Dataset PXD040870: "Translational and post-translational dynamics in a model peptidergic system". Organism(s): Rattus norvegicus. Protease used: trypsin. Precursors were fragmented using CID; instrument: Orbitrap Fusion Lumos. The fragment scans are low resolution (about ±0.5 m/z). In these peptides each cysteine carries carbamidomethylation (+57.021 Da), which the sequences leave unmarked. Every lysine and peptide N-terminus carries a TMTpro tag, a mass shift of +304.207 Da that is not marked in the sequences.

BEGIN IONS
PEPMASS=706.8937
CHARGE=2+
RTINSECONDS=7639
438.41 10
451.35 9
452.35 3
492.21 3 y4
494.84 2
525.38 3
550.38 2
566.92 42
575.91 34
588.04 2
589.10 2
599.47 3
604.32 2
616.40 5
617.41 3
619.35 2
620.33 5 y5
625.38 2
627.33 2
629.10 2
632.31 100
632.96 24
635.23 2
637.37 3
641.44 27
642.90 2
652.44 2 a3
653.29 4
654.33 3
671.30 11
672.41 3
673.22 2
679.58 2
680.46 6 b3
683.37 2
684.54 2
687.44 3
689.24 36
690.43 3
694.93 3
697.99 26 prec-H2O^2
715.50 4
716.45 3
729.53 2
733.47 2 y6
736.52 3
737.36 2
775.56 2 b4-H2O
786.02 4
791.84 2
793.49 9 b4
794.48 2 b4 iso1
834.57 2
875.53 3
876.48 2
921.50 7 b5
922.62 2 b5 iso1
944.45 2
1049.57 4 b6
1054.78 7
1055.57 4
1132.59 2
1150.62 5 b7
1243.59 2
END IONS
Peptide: DFLLQQTML 98%
PTMs: only the fixed ones
Formula: C58[13C]7H106N12[15N]2O18S
Explained intensity: 16%
Backbone bonds with an ion: 5 of 8
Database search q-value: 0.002
Protein match: Lactoylglutathione lyase (Glo1, Q6P7Q4)
Residues: 29-37
Taxon: Rattus norvegicus
Measured neutral mass: 1411.773 Da
Residues whose order the peaks leave open: D1-L3, M8-L9